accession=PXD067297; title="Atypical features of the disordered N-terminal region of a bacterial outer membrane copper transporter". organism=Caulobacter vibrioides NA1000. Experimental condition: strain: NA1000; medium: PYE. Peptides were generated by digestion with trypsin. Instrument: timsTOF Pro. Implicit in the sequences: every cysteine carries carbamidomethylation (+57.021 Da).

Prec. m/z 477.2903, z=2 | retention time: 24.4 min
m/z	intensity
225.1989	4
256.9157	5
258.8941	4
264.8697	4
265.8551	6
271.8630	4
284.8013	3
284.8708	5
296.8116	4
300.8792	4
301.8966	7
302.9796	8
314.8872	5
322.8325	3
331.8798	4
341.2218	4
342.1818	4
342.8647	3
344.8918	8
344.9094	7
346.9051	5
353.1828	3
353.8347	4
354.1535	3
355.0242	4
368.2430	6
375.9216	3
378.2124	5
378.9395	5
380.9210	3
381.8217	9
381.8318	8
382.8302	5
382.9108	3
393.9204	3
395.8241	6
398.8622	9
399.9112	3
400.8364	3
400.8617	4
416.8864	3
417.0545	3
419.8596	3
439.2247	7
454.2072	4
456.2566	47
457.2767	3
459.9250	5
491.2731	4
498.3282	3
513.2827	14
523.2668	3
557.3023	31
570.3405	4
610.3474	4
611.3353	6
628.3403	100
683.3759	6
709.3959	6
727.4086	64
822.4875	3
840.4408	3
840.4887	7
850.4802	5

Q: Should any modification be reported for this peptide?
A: Modifications to report: none.

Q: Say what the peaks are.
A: 456.26: y4, 557.30: y5, 628.34: y6, 727.41: y7, 840.49: y8, 498.33: b5, 439.22: y4-NH3, 709.40: y7-H2O, 822.49: y8-H2O

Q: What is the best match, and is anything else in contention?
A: LLVATPSPR
ID confidence: 99%
Alternatives: none in contention

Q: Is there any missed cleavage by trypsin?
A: Missed cleavages: none.

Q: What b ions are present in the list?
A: b5.